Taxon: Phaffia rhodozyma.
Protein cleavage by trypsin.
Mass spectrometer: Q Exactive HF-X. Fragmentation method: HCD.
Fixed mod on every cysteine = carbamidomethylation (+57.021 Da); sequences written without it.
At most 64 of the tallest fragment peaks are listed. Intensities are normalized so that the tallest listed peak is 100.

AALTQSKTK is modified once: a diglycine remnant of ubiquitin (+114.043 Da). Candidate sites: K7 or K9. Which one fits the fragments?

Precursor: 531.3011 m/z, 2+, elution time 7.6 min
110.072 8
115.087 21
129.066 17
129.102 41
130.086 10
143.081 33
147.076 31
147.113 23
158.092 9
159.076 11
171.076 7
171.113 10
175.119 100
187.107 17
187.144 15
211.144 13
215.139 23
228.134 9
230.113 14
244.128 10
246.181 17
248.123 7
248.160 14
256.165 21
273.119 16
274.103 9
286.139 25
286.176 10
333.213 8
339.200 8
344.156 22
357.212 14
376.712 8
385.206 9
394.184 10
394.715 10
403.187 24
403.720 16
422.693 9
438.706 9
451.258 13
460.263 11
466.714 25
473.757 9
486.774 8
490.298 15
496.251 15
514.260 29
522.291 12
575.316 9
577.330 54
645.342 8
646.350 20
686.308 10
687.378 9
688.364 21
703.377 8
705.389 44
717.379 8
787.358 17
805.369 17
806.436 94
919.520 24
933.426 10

There is a fit between y1 at 147.113 and y2 at 248.160 and K7, and none between y1 at 147.113 and y2 at 248.160 and K9. The position is K7, as in AALTQSK[+114.0429]TK.

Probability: 99%
Peak labels: y1 at 147.113, y2 at 248.160, y3 at 490.298, y4 at 577.330, y5 at 705.389, y6 at 806.436, y6^2 at 403.720, y7 at 919.520, y7^2 at 460.263, b2 at 143.081, b3 at 256.165, b4 at 357.212, y1-H2O at 129.102, y1-NH3 at 130.086, y5-H2O at 687.378, y5-NH3 at 688.364, y6-H2O^2 at 394.715, y7-H2O^2 at 451.258, y8-H2O^2 at 486.774, b4-H2O at 339.200, a2 at 115.087, precursor-H2O^2 at 522.291, int(LT-CO) at 187.144, int(LT) at 215.139, int(TQ) at 230.113, int(ALT) at 286.176